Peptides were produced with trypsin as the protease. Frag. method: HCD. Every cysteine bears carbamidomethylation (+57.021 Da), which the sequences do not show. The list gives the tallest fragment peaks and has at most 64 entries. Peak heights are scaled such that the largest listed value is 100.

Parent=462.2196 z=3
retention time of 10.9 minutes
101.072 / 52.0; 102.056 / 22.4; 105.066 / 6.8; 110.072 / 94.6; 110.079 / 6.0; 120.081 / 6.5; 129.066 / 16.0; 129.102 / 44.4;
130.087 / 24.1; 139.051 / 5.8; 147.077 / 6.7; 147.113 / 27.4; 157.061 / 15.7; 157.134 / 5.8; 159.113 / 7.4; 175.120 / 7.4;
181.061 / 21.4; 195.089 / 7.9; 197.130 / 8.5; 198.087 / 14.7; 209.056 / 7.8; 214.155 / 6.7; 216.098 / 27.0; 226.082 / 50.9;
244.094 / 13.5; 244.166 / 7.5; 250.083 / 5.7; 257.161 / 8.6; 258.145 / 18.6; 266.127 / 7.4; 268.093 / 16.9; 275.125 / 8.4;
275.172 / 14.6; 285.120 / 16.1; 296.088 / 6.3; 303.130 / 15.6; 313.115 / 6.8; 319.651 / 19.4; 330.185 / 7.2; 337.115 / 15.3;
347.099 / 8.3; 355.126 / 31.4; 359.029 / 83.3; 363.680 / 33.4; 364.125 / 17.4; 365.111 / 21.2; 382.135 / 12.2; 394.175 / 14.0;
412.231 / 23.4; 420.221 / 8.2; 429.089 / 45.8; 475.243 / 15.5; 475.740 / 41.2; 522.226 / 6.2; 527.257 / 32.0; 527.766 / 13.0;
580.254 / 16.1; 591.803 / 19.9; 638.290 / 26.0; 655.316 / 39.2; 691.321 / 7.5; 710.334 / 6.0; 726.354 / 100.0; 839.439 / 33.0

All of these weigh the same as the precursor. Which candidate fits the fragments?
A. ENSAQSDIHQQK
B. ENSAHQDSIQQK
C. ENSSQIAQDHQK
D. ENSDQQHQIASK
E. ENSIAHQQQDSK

ENSSQIAQDHQK, candidate C. Matched ions (b and y): 4 for A, 4 for B, 11 for C, 3 for D and 3 for E.

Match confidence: confident
Ions assigned: 147.113 = y1, 275.172 = y2, 412.231 = y3, 527.257 = y4, 655.316 = y5, 726.354 = y6, 363.680 = y6^2+, 839.439 = y7, 420.221 = y7^2+, 527.766 = y9^2+, 244.094 = b2, 129.102 = y1-H2O, 130.087 = y1-NH3, 257.161 = y2-H2O, 258.145 = y2-NH3, 638.290 = y5-NH3, 319.651 = y5-NH3^2+, 475.243 = y8-H2O^2+, 475.740 = y8-NH3^2+, 226.082 = b2-H2O, 313.115 = b3-H2O, 102.056 = a1, 216.098 = a2, 303.130 = a3, 266.127 = internal-HQ, 101.072 = Imm-Q, 110.072 = Imm-H